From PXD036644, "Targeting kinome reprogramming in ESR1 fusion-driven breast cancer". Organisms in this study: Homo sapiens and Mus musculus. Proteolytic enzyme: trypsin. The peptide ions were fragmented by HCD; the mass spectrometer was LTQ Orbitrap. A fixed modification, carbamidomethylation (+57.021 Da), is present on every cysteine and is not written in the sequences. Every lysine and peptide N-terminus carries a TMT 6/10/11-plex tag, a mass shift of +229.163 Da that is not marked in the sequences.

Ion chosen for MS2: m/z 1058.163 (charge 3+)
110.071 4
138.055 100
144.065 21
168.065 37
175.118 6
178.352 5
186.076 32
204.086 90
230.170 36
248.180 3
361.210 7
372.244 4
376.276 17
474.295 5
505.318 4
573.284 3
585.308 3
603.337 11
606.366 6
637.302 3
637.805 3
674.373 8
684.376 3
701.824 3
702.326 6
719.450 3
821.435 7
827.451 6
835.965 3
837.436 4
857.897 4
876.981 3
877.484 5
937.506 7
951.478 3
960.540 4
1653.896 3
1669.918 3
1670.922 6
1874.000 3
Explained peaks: no ion series assigned
Putative peptide: no confident match